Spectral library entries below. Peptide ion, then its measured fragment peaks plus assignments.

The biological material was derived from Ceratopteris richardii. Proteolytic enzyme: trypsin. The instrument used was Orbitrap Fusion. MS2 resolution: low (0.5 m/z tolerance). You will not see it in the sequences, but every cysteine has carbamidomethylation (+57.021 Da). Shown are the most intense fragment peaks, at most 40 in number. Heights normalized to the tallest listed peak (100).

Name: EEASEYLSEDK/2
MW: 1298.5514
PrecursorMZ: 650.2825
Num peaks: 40
372.95 8 y3-18
379.97 9
381.11 11
391.14 13
478.05 100 y4
479.05 18 y4 iso1
480.48 9
510.09 22
521.31 30 y9(2+)
527.91 23 b5-18
528.90 9 b5-18 iso1
591.05 44 y5
592.10 10 y5 iso1
615.09 12
618.86 10
623.15 8
631.94 59
632.72 59
633.91 9
634.86 8
637.86 12
640.90 66 precursor-18(2+)
641.71 24
642.75 8
690.98 47 b6-18
692.09 14 b6-18 iso1
705.18 14
754.11 88 y6
755.12 32 y6 iso1
804.05 61 b7-18
805.08 23 b7-18 iso1
883.13 29 y7
884.16 21 y7 iso1
891.15 9 b8-18
952.14 8
970.16 24 y8
971.17 22
980.26 9
1041.30 20 y9
1042.24 11 y9 iso1
Confidence: 99%

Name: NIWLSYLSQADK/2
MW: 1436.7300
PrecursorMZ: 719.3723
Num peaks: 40
228.08 9 b2
333.12 9 y3
414.20 40 b3
415.21 6 b3 iso1
461.26 20 y4
527.27 32 b4
528.26 8 b4 iso1
548.21 47 y5
596.43 7 b5-18
597.26 9 b5-17
605.91 29 y10(2+)
614.30 14 b5
661.31 27 y6
662.34 15
667.45 8
701.74 9
710.19 12 precursor-18(2+)
710.87 10
759.35 8 b6-18
760.25 12 b6-17
777.34 8 b6
824.41 28 y7
825.39 10 y7 iso1
872.56 6 b7-18
873.43 9 b7-17
890.42 24 b7
891.58 11 b7 iso1
911.41 90 y8
912.42 29 y8 iso1
960.52 8 b8-17
977.55 11 b8
995.49 5
1024.49 53 y9
1025.45 24 y9 iso1
1105.54 7 b9
1176.61 12 b10
1210.58 100 y10
1211.62 60 y10 iso1
1291.58 11 b11
1292.58 7 b11 iso1
Confidence: 99%